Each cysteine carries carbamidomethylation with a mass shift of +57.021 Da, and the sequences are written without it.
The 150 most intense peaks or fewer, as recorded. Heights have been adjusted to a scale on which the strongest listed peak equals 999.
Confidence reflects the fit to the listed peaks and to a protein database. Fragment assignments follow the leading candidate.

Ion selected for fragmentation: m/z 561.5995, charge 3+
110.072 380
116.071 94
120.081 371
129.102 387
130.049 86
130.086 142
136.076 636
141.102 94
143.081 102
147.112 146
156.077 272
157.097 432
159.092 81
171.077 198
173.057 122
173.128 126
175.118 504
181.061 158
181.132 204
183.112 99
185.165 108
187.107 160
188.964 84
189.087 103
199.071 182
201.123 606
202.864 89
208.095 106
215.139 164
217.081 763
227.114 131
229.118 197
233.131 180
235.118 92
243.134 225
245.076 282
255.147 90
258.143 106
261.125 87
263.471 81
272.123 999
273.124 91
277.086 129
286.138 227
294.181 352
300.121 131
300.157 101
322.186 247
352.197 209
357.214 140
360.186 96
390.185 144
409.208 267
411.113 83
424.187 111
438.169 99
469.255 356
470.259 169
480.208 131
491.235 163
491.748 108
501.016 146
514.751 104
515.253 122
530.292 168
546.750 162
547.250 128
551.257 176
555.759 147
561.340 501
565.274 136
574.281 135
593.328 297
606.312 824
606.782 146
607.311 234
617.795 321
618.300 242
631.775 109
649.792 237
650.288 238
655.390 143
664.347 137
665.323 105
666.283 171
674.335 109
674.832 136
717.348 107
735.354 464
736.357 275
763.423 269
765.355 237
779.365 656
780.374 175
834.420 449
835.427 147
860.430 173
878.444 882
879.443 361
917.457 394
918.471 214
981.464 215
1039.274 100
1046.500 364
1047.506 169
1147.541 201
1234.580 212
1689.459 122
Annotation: 175.118 (y1 +R), 322.186 (y2 +F), 469.255 (y3 +F), 606.312 (y4 +H), 735.354 (y5 +E), 834.420 (y6 +V), 981.464 (y7 +M[+15.9949]), 491.235 (y7(2+)), 555.759 (y8(2+) +E), 649.792 (y10(2+) +ST), 157.097 (b2 +VG), 272.123 (b3 +D), 717.348 (y5-18), 917.457 (y7-64), 1046.500 (y8-64), 546.750 (y8-18(2+)), 1234.580 (y10-64), 617.795 (y10-64(2+)), 129.102 (a2), 286.138 (int GDL), 110.072 (imm. H), 120.081 (imm. F), 273.124 (b3 iso1), 470.259 (y3 iso1), 547.250 (y8-18(2+) iso1), 607.311 (y4 iso1), 618.300 (y10-64(2+) iso1), 650.288 (y10(2+) iso1), 736.357 (y5 iso1), 835.427 (y6 iso1), 1047.506 (y8-64 iso1)
Sequence: VGDLSTEM[+15.9949]VEHFFR
Confidence in the match: secure, 99%
Competing matches: none found
Mods: oxidation on M8
Elemental formula: C74H111N19O24S
Monoisotopic mass: 1681.7770 Da
Share of listed intensity explained: 40%
Observed mass: 1681.777 Da
Residues the ladder does not order: V1-G2, S5-T6

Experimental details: Digest: trypsin. The fragmentation method was HCD, and the measurements were made on Q Exactive.